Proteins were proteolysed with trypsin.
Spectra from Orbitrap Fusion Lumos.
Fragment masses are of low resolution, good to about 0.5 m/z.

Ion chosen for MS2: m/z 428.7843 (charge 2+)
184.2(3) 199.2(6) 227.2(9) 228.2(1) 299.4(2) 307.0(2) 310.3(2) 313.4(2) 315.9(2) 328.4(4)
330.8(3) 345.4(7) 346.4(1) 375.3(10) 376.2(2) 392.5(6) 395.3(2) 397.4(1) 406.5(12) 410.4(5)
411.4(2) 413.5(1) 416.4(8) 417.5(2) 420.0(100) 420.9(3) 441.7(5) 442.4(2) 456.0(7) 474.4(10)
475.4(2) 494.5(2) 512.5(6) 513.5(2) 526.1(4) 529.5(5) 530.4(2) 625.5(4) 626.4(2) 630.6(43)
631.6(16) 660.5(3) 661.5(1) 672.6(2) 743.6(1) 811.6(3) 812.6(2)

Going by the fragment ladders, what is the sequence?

The 2+ precursor ion, m/z 428.7843, has neutral mass 855.554 Da.

y series from the C-terminal end, starting value H2O + H+ (19.018):
y 345.4: +326.4 = tentatively Y + Y
y 416.4: +71.0 = A
y 529.5: +113.1 = L/I
y 630.6: +101.1 = T
Difference between MH+ and the last y ion: 226.0 = possibly E + P, or L/I + L/I

What the steps support is <gap 226.0>TLA<gap 326.4>; they leave the rest open. Each L may be isoleucine.

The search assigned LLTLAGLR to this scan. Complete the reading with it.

The gap of 226.0 is LL, calculated 226.168.
The gap of 326.4 is GLR, calculated 326.207.
Total: 855.554 Da calculated, 855.554 Da from the precursor.

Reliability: 0.99
Assignments:
420.0 p-H2O 2+
630.6 y6
631.6 y6 13C
227.2 b2
416.4 y4
345.4 y3
199.2 a2
529.5 y5
417.5 y4 13C
530.4 y5 13C